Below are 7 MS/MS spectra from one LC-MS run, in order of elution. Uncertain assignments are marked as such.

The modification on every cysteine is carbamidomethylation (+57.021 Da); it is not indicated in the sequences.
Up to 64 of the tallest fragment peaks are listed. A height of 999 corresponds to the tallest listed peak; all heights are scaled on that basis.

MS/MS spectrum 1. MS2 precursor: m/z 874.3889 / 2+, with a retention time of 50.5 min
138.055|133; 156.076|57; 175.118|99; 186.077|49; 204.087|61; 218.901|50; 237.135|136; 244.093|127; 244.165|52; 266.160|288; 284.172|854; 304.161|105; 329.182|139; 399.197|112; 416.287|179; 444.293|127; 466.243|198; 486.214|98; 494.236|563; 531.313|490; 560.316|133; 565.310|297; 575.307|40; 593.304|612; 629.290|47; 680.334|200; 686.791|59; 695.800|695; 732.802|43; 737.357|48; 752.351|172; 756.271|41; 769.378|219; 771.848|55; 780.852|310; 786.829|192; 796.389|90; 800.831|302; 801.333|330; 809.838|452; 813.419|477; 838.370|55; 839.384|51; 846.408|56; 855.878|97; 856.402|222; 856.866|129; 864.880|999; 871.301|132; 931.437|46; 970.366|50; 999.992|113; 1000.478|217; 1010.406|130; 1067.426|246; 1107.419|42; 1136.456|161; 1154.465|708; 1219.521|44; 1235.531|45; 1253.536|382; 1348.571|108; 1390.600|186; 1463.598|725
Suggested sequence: GEGIHVSGHGCQEDHK picked at isotope +1 [99%]
Modifications: only the fixed ones | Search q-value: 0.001 | Order not shown by the fragments: G1-E2, H9-G10, C11-Q12
Peaks accounted for:
138.055|133 "?"; 156.076|57 "?"; 175.118|99 "?"; 186.077|49 "?"; 204.087|61 "?"; 218.901|50 "?"; 237.135|136 "internal HV"; 244.093|127 "b(3)"; 244.165|52 "?"; 266.160|288 "y(2)-H2O"; 284.172|854 "y(2)"; 304.161|105 "?"; 329.182|139 "?"; 399.197|112 "y(3)"; 416.287|179 "?"; 444.293|127 "?"; 466.243|198 "a(5)"; 486.214|98 "?"; 494.236|563 "b(5)"; 531.313|490 "?"; 560.316|133 "?"; 565.310|297 "a(6)"; 575.307|40 "?"; 593.304|612 "b(6)"; 629.290|47 "?"; 680.334|200 "b(7)"; 686.791|59 "y(12)-H2O²⁺"; 695.800|695 "y(12)²⁺"; 732.802|43 "?"; 737.357|48 "b(8)"; 752.351|172 "?"; 756.271|41 "?"; 769.378|219 "?"; 771.848|55 "y(14)-H2O²⁺"; 780.852|310 "y(14)²⁺"; 786.829|192 "?"; 796.389|90 "?"; 800.831|302 "b(15)²⁺"; 801.333|330 "b(15)²⁺ M+1"; 809.838|452 "?"; 813.419|477 "?"; 838.370|55 "?"; 839.384|51 "?"; 846.408|56 "?"; 855.878|97 "?"; 856.402|222 "b(9)-H2O"; 856.866|129 "?"; 864.880|999 "precursor-H2O²⁺"; 871.301|132 "?"; 931.437|46 "b(10)"; 970.366|50 "?"; 999.992|113 "?"; 1000.478|217 "?"; 1010.406|130 "y(8)"; 1067.426|246 "y(9)"; 1107.419|42 "?"; 1136.456|161 "y(10)-H2O"; 1154.465|708 "y(10)"; 1219.521|44 "b(12)"; 1235.531|45 "y(11)-H2O"; 1253.536|382 "y(11)"; 1348.571|108 "b(13)"; 1390.600|186 "y(12)"; 1463.598|725 "b(14)"

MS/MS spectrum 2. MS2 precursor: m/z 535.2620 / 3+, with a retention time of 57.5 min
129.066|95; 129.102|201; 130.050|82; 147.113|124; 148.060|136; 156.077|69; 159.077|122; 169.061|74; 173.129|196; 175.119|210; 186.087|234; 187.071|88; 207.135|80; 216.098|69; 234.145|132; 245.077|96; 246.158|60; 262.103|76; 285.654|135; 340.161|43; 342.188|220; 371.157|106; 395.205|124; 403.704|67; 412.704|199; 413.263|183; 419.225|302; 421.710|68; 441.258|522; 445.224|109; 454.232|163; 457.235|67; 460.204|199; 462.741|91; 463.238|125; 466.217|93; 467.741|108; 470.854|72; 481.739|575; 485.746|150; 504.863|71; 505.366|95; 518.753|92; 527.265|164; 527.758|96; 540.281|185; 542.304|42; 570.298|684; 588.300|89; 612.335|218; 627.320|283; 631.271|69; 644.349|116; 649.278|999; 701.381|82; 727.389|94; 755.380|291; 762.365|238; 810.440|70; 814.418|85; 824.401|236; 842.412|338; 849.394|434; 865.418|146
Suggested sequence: unidentified

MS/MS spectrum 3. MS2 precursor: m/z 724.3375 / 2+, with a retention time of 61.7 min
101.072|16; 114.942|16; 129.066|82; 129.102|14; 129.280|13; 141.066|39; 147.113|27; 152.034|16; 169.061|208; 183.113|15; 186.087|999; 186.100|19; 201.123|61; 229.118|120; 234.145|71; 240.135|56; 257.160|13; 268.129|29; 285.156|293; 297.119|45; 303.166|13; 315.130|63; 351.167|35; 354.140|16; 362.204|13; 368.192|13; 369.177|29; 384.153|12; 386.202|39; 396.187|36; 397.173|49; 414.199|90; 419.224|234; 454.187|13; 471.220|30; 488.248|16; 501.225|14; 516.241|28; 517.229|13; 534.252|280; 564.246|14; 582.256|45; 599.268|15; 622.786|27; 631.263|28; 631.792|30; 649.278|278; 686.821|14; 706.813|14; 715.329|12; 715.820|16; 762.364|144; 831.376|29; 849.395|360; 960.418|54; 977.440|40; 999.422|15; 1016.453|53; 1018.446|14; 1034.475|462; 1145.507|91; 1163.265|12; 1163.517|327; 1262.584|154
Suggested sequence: not identified

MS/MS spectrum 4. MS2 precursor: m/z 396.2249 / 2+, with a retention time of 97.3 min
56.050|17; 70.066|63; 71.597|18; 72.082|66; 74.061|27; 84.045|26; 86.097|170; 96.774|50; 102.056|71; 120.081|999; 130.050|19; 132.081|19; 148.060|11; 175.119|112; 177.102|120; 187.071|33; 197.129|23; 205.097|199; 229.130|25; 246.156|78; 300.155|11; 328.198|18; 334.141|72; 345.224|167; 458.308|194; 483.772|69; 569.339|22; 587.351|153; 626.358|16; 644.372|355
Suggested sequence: FGEIVAR [99%]
Modifications: none | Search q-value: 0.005 | Peptide ends: one end was not made by the enzyme | Order not shown by the fragments: none
Peaks accounted for:
56.050|17 "?"; 70.066|63 "?"; 71.597|18 "?"; 72.082|66 "Imm-V"; 74.061|27 "?"; 84.045|26 "Imm-E-H2O"; 86.097|170 "Imm-L/I"; 96.774|50 "?"; 102.056|71 "Imm-E"; 120.081|999 "Imm-F"; 130.050|19 "?"; 132.081|19 "?"; 148.060|11 "?"; 175.119|112 "y(1)"; 177.102|120 "a(2)"; 187.071|33 "internal GE"; 197.129|23 "?"; 205.097|199 "b(2)"; 229.130|25 "y(2)-NH3"; 246.156|78 "y(2)"; 300.155|11 "internal GEI"; 328.198|18 "y(3)-NH3"; 334.141|72 "b(3)"; 345.224|167 "y(3)"; 458.308|194 "y(4)"; 483.772|69 "?"; 569.339|22 "y(5)-H2O"; 587.351|153 "y(5)"; 626.358|16 "y(6)-H2O"; 644.372|355 "y(6)"

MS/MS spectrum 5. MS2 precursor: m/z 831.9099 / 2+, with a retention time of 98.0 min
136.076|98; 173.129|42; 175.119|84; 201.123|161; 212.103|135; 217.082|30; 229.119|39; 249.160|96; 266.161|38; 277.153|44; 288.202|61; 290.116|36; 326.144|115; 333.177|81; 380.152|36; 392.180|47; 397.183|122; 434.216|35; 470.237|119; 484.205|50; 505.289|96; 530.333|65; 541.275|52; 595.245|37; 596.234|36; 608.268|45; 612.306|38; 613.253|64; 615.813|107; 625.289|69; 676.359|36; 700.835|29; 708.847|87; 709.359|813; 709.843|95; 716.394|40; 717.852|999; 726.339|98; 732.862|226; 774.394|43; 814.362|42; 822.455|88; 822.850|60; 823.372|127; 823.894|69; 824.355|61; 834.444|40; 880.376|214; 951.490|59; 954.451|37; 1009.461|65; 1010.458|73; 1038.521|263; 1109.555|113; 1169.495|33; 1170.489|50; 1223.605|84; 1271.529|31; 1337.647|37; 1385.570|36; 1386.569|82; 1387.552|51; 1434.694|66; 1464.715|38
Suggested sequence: DLPNNASEIPAAHKGE [99%]
Modifications: none | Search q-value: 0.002 | Peptide ends: one end was not made by the enzyme | Order not shown by the fragments: K14-E16
Peaks accounted for:
136.076|98 "?"; 173.129|42 "?"; 175.119|84 "?"; 201.123|161 "a(2)"; 212.103|135 "internal PN"; 217.082|30 "internal SE"; 229.119|39 "b(2)"; 249.160|96 "?"; 266.161|38 "internal HK"; 277.153|44 "?"; 288.202|61 "?"; 290.116|36 "?"; 326.144|115 "internal PNN"; 333.177|81 "y(3)"; 380.152|36 "?"; 392.180|47 "?"; 397.183|122 "internal PNNA"; 434.216|35 "?"; 470.237|119 "y(4)"; 484.205|50 "?"; 505.289|96 "internal PAAHK"; 530.333|65 "?"; 541.275|52 "y(5)"; 595.245|37 "?"; 596.234|36 "?"; 608.268|45 "b(6)-NH3"; 612.306|38 "y(6)"; 613.253|64 "internal PNNASE"; 615.813|107 "?"; 625.289|69 "b(6)"; 676.359|36 "?"; 700.835|29 "?"; 708.847|87 "y(14)-H2O²⁺"; 709.359|813 "y(7)"; 709.843|95 "?"; 716.394|40 "?"; 717.852|999 "y(14)²⁺"; 726.339|98 "?"; 732.862|226 "?"; 774.394|43 "y(15)²⁺"; 814.362|42 "?"; 822.455|88 "y(8)"; 822.850|60 "?"; 823.372|127 "?"; 823.894|69 "?"; 824.355|61 "?"; 834.444|40 "?"; 880.376|214 "?"; 951.490|59 "y(9)"; 954.451|37 "b(9)"; 1009.461|65 "?"; 1010.458|73 "?"; 1038.521|263 "y(10)"; 1109.555|113 "y(11)"; 1169.495|33 "?"; 1170.489|50 "?"; 1223.605|84 "y(12)"; 1271.529|31 "?"; 1337.647|37 "y(13)"; 1385.570|36 "?"; 1386.569|82 "?"; 1387.552|51 "?"; 1434.694|66 "y(14)"; 1464.715|38 "?"

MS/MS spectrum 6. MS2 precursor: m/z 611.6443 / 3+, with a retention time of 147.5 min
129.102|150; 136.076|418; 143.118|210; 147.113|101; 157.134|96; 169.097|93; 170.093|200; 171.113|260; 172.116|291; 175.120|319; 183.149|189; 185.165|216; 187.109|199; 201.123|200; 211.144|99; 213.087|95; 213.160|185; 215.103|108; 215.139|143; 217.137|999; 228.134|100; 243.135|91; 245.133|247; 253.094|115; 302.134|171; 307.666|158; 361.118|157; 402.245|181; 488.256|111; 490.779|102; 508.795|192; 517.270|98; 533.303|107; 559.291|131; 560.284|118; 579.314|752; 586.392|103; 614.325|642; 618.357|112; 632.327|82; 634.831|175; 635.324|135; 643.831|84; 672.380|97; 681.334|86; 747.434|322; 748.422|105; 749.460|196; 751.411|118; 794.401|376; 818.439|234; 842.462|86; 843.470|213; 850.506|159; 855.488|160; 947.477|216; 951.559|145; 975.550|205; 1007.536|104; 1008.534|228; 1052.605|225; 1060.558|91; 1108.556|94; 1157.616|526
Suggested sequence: MLSDVEPLEAESLKDR picked at isotope +1 [99%]
Modifications: none | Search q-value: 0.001 | Order not shown by the fragments: M1-L2, S3-V5, A10-E11, S12-D15
Peaks accounted for:
129.102|150 "?"; 136.076|418 "?"; 143.118|210 "?"; 147.113|101 "?"; 157.134|96 "?"; 169.097|93 "?"; 170.093|200 "?"; 171.113|260 "?"; 172.116|291 "?"; 175.120|319 "y(1)"; 183.149|189 "?"; 185.165|216 "?"; 187.109|199 "?"; 201.123|200 "?"; 211.144|99 "?"; 213.087|95 "?"; 213.160|185 "?"; 215.103|108 "?"; 215.139|143 "?"; 217.137|999 "a(2)"; 228.134|100 "?"; 243.135|91 "?"; 245.133|247 "b(2)"; 253.094|115 "?"; 302.134|171 "internal SDV"; 307.666|158 "?"; 361.118|157 "?"; 402.245|181 "?"; 488.256|111 "?"; 490.779|102 "?"; 508.795|192 "?"; 517.270|98 "?"; 533.303|107 "?"; 559.291|131 "?"; 560.284|118 "?"; 579.314|752 "y(10)²⁺"; 586.392|103 "?"; 614.325|642 "?"; 618.357|112 "y(5)"; 632.327|82 "?"; 634.831|175 "y(11)-H2O²⁺"; 635.324|135 "y(11)-NH3²⁺"; 643.831|84 "y(11)²⁺"; 672.380|97 "?"; 681.334|86 "?"; 747.434|322 "?"; 748.422|105 "?"; 749.460|196 "?"; 751.411|118 "?"; 794.401|376 "y(14)²⁺"; 818.439|234 "y(7)"; 842.462|86 "?"; 843.470|213 "?"; 850.506|159 "?"; 855.488|160 "?"; 947.477|216 "y(8)"; 951.559|145 "?"; 975.550|205 "?"; 1007.536|104 "?"; 1008.534|228 "?"; 1052.605|225 "?"; 1060.558|91 "y(9)"; 1108.556|94 "?"; 1157.616|526 "y(10)"

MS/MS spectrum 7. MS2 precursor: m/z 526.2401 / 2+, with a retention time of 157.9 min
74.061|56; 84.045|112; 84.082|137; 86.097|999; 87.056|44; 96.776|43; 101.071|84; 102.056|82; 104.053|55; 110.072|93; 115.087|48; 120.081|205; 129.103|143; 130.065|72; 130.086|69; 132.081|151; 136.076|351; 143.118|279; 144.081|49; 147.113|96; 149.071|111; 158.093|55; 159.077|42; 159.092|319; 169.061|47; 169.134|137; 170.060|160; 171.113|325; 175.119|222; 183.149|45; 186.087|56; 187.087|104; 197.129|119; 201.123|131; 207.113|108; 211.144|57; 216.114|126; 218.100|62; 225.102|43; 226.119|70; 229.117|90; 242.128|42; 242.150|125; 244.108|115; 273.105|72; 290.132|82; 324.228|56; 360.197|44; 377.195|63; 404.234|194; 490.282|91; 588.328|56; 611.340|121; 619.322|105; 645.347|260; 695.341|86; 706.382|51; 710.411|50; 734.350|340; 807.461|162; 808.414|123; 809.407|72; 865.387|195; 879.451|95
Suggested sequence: WMDELMAR [99%]
Modifications: none | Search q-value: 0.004 | Peptide ends: one end was not made by the enzyme | Order not shown by the fragments: M6-A7
Peaks accounted for:
74.061|56 "?"; 84.045|112 "Imm-E-H2O"; 84.082|137 "?"; 86.097|999 "Imm-L/I"; 87.056|44 "?"; 96.776|43 "?"; 101.071|84 "?"; 102.056|82 "Imm-E"; 104.053|55 "Imm-M"; 110.072|93 "?"; 115.087|48 "?"; 120.081|205 "?"; 129.103|143 "?"; 130.065|72 "?"; 130.086|69 "?"; 132.081|151 "?"; 136.076|351 "?"; 143.118|279 "?"; 144.081|49 "?"; 147.113|96 "?"; 149.071|111 "?"; 158.093|55 "y(1)-NH3"; 159.077|42 "?"; 159.092|319 "Imm-W"; 169.061|47 "?"; 169.134|137 "?"; 170.060|160 "?"; 171.113|325 "?"; 175.119|222 "y(1)"; 183.149|45 "?"; 186.087|56 "?"; 187.087|104 "?"; 197.129|119 "?"; 201.123|131 "?"; 207.113|108 "?"; 211.144|57 "?"; 216.114|126 "?"; 218.100|62 "?"; 225.102|43 "?"; 226.119|70 "?"; 229.117|90 "?"; 242.128|42 "?"; 242.150|125 "?"; 244.108|115 "?"; 273.105|72 "?"; 290.132|82 "a(2)"; 324.228|56 "?"; 360.197|44 "?"; 377.195|63 "y(3)"; 404.234|194 "?"; 490.282|91 "y(4)"; 588.328|56 "?"; 611.340|121 "?"; 619.322|105 "y(5)"; 645.347|260 "?"; 695.341|86 "?"; 706.382|51 "?"; 710.411|50 "?"; 734.350|340 "y(6)"; 807.461|162 "?"; 808.414|123 "?"; 809.407|72 "?"; 865.387|195 "y(7)"; 879.451|95 "?"

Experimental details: Digestion was done with trypsin. The instrument was Q Exactive, and the fragmentation method was HCD.